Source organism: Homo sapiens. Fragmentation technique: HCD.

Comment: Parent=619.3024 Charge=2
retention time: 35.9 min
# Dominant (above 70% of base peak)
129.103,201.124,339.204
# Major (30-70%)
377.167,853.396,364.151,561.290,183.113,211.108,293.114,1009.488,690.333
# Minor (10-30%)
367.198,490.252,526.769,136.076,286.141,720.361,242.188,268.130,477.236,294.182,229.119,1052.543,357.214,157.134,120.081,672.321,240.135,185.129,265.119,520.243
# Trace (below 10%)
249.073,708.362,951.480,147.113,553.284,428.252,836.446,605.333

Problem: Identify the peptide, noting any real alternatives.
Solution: EVGVYEALKDD
Confidence: confident

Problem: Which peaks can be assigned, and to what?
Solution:
| m/z | ion |
|---|---|
| 249.073 | y2 |
| 377.167 | y3 |
| 490.252 | y4 |
| 561.290 | y5 |
| 690.333 | y6 |
| 853.396 | y7 |
| 1009.488 | y9 |
| 229.119 | b2 |
| 286.141 | b3 |
| 672.321 | y6-H2O |
| 211.108 | b2-H2O |
| 268.130 | b3-H2O |
| 367.198 | b4-H2O |
| 201.124 | a2 |
| 157.134 | internal AL-CO |
| 185.129 | internal AL |
| 242.188 | internal LK |
| 265.119 | internal YE-CO |
| 293.114 | internal YE |
| 357.214 | internal LKD |
| 364.151 | internal YEA |
| 428.252 | internal ALKD |
| 477.236 | internal YEAL |
| 136.076 | Imm-Y |

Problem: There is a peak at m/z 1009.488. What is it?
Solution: The annotation at m/z 1009.488 is y9, which stands for the last 9 residues (GVYEALKDD), charge 1+.

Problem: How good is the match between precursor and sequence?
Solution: With a calculated m/z of 619.3010, the error comes to +2.3 ppm.

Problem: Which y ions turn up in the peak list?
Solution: y2, y3, y4, y5, y6, y7 and y9.